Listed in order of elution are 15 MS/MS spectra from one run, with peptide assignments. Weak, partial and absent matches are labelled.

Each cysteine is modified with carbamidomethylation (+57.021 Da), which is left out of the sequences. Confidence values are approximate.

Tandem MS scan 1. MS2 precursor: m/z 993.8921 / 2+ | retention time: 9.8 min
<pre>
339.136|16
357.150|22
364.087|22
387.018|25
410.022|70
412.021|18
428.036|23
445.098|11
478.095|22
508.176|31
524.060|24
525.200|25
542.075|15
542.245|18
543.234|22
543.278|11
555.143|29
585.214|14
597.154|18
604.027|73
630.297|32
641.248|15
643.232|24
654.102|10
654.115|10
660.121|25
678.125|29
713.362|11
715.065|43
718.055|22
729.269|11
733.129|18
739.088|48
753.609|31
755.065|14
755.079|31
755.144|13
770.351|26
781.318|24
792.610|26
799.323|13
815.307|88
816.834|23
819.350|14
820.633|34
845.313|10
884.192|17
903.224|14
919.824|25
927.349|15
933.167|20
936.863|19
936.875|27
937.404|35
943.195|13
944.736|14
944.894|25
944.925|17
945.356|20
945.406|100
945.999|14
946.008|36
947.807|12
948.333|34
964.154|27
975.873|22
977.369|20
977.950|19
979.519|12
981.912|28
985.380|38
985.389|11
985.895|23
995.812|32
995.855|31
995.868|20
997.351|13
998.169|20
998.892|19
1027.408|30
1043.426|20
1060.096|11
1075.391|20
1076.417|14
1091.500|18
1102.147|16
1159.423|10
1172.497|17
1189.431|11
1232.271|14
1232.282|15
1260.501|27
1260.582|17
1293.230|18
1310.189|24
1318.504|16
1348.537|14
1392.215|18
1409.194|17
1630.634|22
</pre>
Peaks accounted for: y8 (815.307), precursor-NH3²⁺ (985.380), y7-H3PO4 (630.297), precursor-H3PO4²⁺ (944.894), b5-NH3 (525.200), b7-NH3 (781.318), b3 (357.150), y15 (1630.634), b9 (1043.426), y10 (1075.391), y17²⁺ (936.863), b10 (1172.497), b3-H2O (339.136), y6 (641.248), y11 (1189.431)
Shortlist:
- NNQGQQQNMESSGS(+79.97)QGGR (0.65)
- NNQGQQQNMESS(+79.97)GSQGGR (0.10)

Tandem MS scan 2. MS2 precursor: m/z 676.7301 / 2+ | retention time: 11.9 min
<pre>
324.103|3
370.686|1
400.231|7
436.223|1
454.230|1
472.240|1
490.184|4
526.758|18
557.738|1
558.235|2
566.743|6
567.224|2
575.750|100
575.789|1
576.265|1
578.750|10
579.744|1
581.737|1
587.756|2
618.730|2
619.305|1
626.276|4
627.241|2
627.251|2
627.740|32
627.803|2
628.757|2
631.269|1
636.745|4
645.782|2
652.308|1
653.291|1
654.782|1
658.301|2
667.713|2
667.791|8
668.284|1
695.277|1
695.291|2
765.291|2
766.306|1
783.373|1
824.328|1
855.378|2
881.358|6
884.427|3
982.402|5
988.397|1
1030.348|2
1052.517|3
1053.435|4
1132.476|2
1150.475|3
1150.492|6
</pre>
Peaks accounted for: -
Shortlist: no peptide assigned

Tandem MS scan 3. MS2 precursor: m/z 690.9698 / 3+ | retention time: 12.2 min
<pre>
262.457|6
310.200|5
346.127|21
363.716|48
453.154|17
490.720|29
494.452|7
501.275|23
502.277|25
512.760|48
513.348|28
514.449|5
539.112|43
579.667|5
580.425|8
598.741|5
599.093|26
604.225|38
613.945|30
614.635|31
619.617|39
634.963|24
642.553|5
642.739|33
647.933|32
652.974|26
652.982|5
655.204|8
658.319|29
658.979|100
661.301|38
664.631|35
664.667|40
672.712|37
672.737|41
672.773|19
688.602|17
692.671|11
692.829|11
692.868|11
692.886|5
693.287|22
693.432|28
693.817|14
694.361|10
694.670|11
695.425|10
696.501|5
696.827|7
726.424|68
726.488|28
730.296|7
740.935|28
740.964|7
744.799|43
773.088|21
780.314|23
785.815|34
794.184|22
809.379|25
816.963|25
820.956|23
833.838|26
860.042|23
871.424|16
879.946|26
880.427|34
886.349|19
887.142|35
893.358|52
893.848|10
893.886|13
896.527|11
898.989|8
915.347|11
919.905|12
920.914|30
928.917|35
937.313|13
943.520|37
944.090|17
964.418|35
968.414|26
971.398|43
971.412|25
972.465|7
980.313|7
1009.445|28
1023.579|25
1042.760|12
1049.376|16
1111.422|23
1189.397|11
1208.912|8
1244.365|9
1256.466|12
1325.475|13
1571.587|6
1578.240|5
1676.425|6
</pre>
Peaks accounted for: y6 (726.424), y13²⁺ (893.358), y6²⁺ (363.716), y15²⁺ (971.398), b10²⁺ (672.737), y15³⁺ (647.933), b13²⁺ (833.838), y4 isotope (502.277), y4 (501.275), b9-H2O (1189.397)
Shortlist:
- KGVTECY(+79.97)ECHPKPTQR via the M+1 peak (0.40)

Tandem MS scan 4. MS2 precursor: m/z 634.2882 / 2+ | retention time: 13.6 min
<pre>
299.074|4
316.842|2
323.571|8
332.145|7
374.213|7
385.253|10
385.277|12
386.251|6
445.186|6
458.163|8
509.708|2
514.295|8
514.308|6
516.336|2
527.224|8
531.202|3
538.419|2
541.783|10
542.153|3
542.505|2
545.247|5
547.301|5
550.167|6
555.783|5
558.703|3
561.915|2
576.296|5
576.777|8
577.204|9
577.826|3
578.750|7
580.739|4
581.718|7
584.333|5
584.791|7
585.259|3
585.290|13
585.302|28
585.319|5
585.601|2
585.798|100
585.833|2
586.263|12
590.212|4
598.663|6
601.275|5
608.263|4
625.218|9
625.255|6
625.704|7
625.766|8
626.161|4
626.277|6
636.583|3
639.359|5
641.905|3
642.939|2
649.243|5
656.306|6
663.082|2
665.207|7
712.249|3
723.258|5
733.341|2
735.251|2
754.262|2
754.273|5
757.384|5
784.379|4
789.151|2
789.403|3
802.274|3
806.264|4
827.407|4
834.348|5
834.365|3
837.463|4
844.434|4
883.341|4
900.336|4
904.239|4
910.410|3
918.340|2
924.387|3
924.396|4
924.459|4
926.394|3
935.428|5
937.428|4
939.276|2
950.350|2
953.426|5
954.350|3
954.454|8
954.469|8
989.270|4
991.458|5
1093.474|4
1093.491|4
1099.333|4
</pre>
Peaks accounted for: precursor-H3PO4²⁺ (585.302), y9-H3PO4²⁺ (541.783), y3 (385.253), y8-H3PO4 (954.469), y4 (514.295), precursor-NH3²⁺ (625.766), b6-H3PO4 (656.306), b6 (754.273), y6 (757.384), b9 (1093.474), y7 (924.387)
Shortlist:
- SKQS(+79.97)QDEPLR (0.85)
Intensity explained: 16%; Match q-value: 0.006; From protein: TAR DNA-binding protein 43 (TARDBP, Q13148); Termini: one end was not made by the enzyme

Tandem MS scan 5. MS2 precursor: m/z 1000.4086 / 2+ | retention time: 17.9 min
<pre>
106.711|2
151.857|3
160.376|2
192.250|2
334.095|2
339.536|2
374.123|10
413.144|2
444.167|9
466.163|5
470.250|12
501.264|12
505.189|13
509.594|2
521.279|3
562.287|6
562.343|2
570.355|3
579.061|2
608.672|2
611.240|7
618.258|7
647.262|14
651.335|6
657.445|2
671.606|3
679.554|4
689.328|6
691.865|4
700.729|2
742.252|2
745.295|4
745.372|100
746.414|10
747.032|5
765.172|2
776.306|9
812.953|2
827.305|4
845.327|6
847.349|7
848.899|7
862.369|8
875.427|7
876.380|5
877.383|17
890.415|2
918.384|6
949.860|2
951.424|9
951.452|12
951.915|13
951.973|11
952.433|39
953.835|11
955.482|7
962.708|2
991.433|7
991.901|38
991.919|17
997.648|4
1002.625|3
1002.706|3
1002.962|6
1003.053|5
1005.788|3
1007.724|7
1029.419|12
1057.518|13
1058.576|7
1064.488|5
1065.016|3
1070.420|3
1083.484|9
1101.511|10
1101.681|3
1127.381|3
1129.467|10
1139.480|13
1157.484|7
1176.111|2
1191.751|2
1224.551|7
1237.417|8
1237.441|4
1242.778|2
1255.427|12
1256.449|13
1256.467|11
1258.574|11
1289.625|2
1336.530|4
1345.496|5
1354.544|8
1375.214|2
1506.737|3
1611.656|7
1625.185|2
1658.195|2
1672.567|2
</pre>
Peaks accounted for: y7 (745.372), precursor-NH3²⁺ (991.901), b7 (647.262), y10 (1057.518), b11-H3PO4 (1029.419), b8 (776.306), precursor-H3PO4²⁺ (951.424), b12-H3PO4 (1157.484), b9-H3PO4 (845.327), b12-H2O (1237.441), y12-NH3 (1336.530), b11 (1127.381)
Shortlist:
- AADSSQSES(+79.97)PSQPSDADIK (0.30)

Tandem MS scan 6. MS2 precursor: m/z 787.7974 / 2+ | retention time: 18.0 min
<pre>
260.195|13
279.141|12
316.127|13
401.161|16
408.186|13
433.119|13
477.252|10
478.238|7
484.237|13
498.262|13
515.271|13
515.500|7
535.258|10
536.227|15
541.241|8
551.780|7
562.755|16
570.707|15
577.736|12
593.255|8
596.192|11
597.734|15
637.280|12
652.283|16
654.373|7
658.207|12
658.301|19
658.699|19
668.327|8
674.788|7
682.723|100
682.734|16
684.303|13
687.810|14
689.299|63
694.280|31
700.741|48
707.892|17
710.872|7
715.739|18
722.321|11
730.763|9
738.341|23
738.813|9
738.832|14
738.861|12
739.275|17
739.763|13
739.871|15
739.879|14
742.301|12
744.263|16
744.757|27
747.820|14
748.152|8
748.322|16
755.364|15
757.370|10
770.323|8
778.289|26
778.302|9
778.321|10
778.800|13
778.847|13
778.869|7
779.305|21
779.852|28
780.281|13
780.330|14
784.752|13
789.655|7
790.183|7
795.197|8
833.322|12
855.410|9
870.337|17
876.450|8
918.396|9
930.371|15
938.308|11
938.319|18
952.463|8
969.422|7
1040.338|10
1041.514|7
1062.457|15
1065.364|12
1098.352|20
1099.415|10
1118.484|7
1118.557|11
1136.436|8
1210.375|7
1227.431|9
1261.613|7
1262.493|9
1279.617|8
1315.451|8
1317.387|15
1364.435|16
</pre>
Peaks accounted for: y9²⁺ (682.723), y5 (778.289), b6-H2O (779.305), y7 (1098.352), y6 (938.319), y10²⁺ (739.275), y9 (1364.435), precursor-H2O²⁺ (778.800), y2 (260.195), b5 (637.280), b9²⁺ (658.207), y4 (535.258), b7 (1040.338), b4 (477.252), precursor-H3PO4²⁺ (738.813), y10-NH3²⁺ (730.763), y8-NH3 (1210.375)
Shortlist:
- PIHECCY(+79.97)CDIK (0.99)
Intensity explained: 23%; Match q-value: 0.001; From protein: Sacsin (SACS, Q9NZJ4)

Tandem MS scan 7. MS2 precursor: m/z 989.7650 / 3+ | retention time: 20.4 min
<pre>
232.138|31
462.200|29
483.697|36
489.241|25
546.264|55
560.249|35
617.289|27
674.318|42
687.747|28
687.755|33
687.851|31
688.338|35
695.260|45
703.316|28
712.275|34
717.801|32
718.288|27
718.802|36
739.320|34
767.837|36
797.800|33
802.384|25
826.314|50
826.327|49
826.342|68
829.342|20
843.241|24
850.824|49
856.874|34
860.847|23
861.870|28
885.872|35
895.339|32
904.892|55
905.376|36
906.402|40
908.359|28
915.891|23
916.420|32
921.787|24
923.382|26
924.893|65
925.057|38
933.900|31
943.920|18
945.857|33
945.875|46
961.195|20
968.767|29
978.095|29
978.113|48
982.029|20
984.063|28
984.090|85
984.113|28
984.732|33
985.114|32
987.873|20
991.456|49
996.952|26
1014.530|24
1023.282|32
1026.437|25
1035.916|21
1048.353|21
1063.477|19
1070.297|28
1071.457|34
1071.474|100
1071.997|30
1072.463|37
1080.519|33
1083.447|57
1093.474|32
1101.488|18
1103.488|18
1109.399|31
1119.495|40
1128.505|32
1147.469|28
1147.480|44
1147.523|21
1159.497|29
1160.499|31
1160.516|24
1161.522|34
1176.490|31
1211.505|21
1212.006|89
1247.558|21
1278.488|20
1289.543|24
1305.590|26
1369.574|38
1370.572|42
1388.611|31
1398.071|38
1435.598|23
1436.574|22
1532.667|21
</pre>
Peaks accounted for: y21²⁺ (1071.474), precursor-NH3³⁺ (984.090), y18²⁺ (924.893), b19²⁺ (1083.447), y5 (546.264), b15²⁺ (904.892), b6 (826.327), b5-NH3 (695.260), b20²⁺ (1147.480), y7 (674.318), b9 (1119.495), y15²⁺ (767.837), b7-H2O (905.376), b9²⁺ (560.249), b5 (712.275), y22²⁺ (1128.505), y9 (916.420), y2 (232.138), y12 isotope (1160.499), y12 (1159.497), b7²⁺ (462.200), y6 (617.289), y14²⁺ (718.288), b7 (923.382), b18²⁺ (1026.437), y8 (802.384), y4 (489.241), y17²⁺ (860.847), y14 (1435.598), y18-H2O²⁺ (915.891), b10 (1247.558), b13 (1532.667), b22²⁺ (1211.505), b9-H2O (1101.488)
Shortlist:
- RPQY(+79.97)SNPPVQGEVM(+15.99)EGADNQGAGEQGR (0.99)
Intensity explained: 37%; From protein: Y-box-binding protein 1 (YBX1, P67809)

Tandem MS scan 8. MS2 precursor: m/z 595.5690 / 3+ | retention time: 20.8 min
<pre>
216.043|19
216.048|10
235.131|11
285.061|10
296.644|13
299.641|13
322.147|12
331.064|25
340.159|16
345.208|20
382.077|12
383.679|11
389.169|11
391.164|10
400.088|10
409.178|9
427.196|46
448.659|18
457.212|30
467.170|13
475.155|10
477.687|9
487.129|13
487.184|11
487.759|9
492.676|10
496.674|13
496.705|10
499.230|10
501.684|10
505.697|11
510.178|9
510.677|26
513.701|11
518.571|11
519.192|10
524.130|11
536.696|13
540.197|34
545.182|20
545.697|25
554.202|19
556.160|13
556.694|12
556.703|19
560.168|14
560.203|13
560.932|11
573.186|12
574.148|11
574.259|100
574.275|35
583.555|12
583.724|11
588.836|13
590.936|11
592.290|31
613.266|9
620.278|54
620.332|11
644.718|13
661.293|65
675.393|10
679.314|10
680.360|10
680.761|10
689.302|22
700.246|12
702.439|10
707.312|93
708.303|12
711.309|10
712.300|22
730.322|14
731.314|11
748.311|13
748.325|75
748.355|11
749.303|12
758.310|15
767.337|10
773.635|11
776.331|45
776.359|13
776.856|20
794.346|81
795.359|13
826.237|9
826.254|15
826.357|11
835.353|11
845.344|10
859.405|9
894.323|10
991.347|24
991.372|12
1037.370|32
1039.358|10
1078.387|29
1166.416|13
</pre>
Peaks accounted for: y5 (574.259), b6 (707.312), b7 (794.346), y7 (748.325), y6 (661.293), b5 (620.278), y4 (427.196), b7-H2O (776.331), b8 (1037.370), b4 (457.212), y9 (1078.387), b8-NH3²⁺ (510.677), y8 (991.347), b6-H2O (689.302), Y(ph) immonium (216.043), b9-NH3²⁺ (554.202), y3 (340.159), y7-H2O (730.322), y3-H2O (322.147), b7-NH3²⁺ (389.169), y8-H2O²⁺ (487.184), a6 (679.314), b8²⁺ (519.192), b8-H2O²⁺ (510.178), y4-H2O (409.178)
Shortlist:
- GRENYSSY(+79.97)SSFSSPH (0.98)
Intensity explained: 47%; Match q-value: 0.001; From protein: DBIRD complex subunit ZNF326 (ZNF326, Q5BKZ1); Termini: one end was not made by the enzyme

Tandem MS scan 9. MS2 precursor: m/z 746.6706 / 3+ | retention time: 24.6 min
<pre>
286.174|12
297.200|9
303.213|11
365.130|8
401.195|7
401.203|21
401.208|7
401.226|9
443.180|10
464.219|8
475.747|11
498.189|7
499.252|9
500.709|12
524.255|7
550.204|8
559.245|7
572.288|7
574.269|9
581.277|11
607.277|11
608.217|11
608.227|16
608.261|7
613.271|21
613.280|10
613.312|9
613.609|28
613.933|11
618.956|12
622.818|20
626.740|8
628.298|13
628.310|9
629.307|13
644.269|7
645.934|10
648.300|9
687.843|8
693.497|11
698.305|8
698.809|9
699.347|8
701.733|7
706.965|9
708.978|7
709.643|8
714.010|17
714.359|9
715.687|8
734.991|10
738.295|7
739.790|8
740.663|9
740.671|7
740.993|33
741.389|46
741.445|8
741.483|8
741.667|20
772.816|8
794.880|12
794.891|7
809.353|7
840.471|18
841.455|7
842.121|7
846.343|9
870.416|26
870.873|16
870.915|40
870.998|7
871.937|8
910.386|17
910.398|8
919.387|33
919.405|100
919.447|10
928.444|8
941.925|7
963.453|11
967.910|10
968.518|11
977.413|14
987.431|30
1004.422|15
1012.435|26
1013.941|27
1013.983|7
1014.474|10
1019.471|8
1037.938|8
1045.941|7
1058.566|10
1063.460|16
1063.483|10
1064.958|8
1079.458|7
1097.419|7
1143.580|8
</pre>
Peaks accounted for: y17²⁺ (919.405), y6 (741.389), y17-H3PO4²⁺ isotope (870.915), precursor-NH3³⁺ (740.993), y17-H3PO4²⁺ (870.416), y19²⁺ (1012.435), b4 (401.203), y7 (840.471), precursor-H3PO4³⁺ (714.010), y16²⁺ (870.873), b3 (286.174), y19-H3PO4²⁺ (963.453), y8 (968.518), y18-H2O²⁺ (967.910), y5 (628.310), precursor-H2O³⁺ (740.663), y11-H3PO4²⁺ (613.312), y17-H2O²⁺ (910.398), b20-NH3²⁺ (1037.938), y20-H3PO4²⁺ (1013.983), y20³⁺ (708.978)
Shortlist:
- LTADPGGSSETS(+79.97)SQVLENHTK (0.40)
- LTADPGGSSETSS(+79.97)QVLENHTK (0.35)
- LTADPGGSSET(+79.97)SSQVLENHTK (0.15)
From protein: DNA repair protein complementing XP-C cells (XPC, Q01831)

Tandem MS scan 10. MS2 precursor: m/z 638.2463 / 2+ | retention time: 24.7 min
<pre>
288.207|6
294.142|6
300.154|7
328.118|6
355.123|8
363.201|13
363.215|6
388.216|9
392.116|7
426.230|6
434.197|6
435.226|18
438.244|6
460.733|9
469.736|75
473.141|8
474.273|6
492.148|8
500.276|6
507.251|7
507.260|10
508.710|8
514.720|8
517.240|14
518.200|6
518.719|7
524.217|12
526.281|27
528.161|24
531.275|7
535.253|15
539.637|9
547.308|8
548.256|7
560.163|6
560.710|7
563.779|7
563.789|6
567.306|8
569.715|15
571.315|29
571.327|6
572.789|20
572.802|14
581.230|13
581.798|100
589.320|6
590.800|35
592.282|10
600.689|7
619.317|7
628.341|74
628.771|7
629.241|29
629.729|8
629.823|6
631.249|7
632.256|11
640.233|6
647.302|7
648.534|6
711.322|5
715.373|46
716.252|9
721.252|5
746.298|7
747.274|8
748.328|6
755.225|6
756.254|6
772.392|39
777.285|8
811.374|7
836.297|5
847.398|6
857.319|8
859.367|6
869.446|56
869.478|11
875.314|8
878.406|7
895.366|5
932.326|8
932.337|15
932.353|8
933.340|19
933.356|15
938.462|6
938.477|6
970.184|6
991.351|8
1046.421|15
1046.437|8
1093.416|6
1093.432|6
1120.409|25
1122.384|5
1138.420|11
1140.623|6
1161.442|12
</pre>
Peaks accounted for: precursor-H2O²⁺ (629.241), b8 (1120.409), b3 (528.161), y8²⁺ (569.715), y8 (1138.420), precursor-NH3²⁺ (629.729), b8²⁺ (560.710), y6 (748.328)
Shortlist:
- HFY(+79.97)TFTNEH (0.30)

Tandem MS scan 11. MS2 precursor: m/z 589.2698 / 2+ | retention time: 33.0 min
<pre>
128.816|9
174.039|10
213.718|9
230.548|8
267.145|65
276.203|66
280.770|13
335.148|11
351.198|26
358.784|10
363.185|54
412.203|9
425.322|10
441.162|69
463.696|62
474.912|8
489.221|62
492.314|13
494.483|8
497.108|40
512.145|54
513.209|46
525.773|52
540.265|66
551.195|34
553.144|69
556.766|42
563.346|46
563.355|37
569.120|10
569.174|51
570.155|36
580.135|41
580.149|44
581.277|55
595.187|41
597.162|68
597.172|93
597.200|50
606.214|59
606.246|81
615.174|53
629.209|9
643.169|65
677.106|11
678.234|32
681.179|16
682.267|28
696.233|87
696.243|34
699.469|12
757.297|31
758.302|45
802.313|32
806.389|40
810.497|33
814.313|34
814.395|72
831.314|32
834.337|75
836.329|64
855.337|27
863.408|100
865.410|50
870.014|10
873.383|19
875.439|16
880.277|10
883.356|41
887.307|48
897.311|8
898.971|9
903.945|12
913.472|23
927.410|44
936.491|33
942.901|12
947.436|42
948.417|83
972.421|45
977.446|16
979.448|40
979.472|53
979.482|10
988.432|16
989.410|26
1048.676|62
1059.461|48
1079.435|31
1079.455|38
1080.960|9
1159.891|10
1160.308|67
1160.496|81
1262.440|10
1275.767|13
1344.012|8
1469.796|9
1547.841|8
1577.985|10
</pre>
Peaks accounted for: y7 (863.408), b5-H2O (597.172), y8²⁺ (489.221), b5 (615.174), y6 (806.389), y5 (563.355), b6-H2O (696.243), y3 (351.198), y8 (977.446)
Shortlist:
- EANGY(+79.97)VLFGK (0.40)

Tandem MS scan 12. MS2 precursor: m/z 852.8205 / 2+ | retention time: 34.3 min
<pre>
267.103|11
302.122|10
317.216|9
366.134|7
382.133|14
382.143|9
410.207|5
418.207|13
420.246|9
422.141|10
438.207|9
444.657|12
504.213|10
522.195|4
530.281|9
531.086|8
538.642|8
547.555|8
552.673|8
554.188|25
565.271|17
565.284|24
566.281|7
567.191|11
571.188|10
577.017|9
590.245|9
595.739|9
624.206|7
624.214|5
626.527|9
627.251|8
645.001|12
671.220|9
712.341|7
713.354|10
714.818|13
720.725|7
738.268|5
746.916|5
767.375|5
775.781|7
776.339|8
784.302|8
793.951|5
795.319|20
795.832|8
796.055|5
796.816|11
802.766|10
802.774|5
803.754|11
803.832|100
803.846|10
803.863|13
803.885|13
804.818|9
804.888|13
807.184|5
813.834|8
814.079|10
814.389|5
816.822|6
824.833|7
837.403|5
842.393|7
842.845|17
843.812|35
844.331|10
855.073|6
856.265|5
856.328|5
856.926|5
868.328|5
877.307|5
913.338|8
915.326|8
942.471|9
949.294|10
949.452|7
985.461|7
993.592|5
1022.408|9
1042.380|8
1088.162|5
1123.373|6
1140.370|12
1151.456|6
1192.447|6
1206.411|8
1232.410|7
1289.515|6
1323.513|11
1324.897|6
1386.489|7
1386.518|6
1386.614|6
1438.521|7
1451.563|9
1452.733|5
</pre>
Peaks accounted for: precursor-H3PO4²⁺ (803.832), precursor-H2O²⁺ (843.812), b5 (554.188), y4 (565.271), b3 (382.133), y3 (418.207), b10 (1140.370), y11 (1323.513), b13-H3PO4 (1451.563), b10-H3PO4 (1042.380), y13²⁺ (784.302), y12 (1438.521), y5 (712.341), y13-NH3²⁺ (775.781), b12 (1386.489), y9 (1151.456), int(FVY) (410.207)
Shortlist:
- HEDGDS(+79.97)NGTFFVYH (0.85)
- HEDGDSNGT(+79.97)FFVYH (0.15)
Intensity explained: 30%; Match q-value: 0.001; From protein: Alpha-globin transcription factor CP2 (TFCP2, Q12800); Termini: one end was not made by the enzyme

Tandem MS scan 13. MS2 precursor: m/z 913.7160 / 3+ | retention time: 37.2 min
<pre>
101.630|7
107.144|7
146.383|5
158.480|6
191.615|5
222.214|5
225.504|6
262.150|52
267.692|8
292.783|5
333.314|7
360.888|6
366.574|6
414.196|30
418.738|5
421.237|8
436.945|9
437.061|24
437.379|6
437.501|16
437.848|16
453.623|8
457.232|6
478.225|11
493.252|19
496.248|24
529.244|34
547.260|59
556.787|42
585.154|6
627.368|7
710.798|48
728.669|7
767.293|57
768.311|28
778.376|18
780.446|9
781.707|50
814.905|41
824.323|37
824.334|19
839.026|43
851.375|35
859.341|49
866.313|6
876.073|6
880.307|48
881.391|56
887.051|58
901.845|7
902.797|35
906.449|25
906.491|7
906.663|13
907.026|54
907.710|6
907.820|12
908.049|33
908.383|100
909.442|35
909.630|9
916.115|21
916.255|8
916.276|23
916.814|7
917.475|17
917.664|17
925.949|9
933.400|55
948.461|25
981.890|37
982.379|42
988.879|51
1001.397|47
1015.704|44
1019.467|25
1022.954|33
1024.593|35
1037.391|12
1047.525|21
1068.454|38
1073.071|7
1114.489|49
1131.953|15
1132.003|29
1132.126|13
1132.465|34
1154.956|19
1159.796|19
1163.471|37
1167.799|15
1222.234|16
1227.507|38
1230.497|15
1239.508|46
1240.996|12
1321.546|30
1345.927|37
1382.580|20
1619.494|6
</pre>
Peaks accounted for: precursor-NH3³⁺ isotope (908.383), b13²⁺ (767.293), y2 (262.150), y19-H3PO4²⁺ (1114.489), b17-H2O²⁺ (1001.397), b21²⁺ (1239.508), y20²⁺ (1227.507), b14²⁺ (824.323), b16²⁺ (981.890), y19²⁺ (1163.471), precursor-NH3³⁺ (908.049), b4 (414.196), y11 (1321.546), b9-H3PO4 (948.461), y19-NH3²⁺ (1154.956), b21-H2O²⁺ (1230.497), y4 (478.225), precursor-H2O³⁺ (907.710)
Shortlist:
- PSTQPRPDS(+79.97)WGEDNWEGLETDSR (0.60)

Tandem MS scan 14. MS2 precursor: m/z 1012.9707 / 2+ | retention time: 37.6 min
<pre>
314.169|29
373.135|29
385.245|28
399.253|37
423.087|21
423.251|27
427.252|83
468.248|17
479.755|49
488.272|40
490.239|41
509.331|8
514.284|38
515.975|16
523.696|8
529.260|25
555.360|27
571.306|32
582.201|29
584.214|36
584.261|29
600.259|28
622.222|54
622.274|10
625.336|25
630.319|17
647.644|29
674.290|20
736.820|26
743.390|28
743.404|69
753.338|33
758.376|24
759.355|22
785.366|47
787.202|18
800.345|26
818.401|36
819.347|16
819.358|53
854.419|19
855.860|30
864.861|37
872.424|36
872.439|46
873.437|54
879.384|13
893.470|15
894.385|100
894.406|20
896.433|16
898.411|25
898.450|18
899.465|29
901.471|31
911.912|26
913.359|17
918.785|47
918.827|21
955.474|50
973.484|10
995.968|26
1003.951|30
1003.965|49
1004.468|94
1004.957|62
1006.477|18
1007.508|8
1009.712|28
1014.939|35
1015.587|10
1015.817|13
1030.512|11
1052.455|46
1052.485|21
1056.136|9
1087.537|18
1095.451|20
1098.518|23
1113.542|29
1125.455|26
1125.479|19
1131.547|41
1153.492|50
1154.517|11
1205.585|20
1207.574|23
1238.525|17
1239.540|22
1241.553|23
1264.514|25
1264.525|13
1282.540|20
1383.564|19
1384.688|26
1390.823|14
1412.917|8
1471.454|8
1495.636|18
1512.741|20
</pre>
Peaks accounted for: y6 (894.385), precursor-NH3²⁺ (1004.468), b4 (427.252), b9-H2O (955.474), y9 (1153.492), precursor-H2O²⁺ (1003.965), y8 (1052.455), b8 (872.439), b11 (1131.547), b5 (514.284), y14-NH3²⁺ (855.860), b11-H2O (1113.542), b7 (743.390), y15-H2O²⁺ (911.912), y10 (1282.540), y11 (1383.564), b8-H2O (854.419), y10-H2O (1264.525), b10 (1030.512), b9 (973.484)
Shortlist:
- AIIESQTETGTPY(+79.97)MLYK (0.90)
- AIIESQTETGTPYMLY(+79.97)K (0.05)
Intensity explained: 28%; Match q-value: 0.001; From protein: Ribonucleoside-diphosphate reductase large subunit (RRM1, P23921); Termini: one end was not made by the enzyme

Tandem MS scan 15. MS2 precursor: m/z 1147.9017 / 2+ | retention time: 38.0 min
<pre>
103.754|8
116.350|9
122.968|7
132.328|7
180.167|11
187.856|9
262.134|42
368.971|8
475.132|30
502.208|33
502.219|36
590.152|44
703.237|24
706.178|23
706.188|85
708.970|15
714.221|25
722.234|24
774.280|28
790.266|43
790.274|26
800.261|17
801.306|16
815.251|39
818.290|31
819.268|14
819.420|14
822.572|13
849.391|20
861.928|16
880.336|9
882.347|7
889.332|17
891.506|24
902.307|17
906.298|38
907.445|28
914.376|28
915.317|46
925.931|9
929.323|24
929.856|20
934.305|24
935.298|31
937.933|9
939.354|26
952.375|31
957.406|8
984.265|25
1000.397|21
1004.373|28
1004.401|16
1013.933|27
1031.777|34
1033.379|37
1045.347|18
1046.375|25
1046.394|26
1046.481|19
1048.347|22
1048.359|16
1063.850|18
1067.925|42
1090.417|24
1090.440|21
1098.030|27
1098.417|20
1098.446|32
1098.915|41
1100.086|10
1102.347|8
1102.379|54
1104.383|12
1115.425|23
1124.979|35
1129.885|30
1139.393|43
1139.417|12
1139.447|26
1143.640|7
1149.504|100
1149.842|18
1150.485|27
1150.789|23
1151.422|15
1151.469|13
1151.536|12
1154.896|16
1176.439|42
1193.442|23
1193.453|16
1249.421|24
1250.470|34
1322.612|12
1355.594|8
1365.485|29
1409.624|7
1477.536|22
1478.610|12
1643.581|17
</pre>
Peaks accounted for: b5 (590.152), precursor-NH3²⁺ (1139.393), precursor-H3PO4²⁺ (1098.915), y4-H2O (502.219), b11 (1250.470), b4 (475.132), y9-H3PO4 (1004.373), b9 (1046.375), y10 (1249.421), y12 (1477.536), y8 (1045.347), b7-H2O (800.261), b10 (1193.453), y10-H3PO4 (1151.469), y9 (1102.347)
Shortlist:
- DDEDDDIDLFGS(+79.97)DNEEEDK (0.50)

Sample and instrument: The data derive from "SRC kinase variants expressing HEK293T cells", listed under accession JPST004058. Taxon: Homo sapiens. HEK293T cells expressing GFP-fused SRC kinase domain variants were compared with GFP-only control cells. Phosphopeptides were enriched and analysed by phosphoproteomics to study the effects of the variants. Lysate digested with EasyPep Mini kit; phosphopeptides enriched with High-Select TiO2 kit; LC-MS/MS. Proteins were proteolysed with trypsin.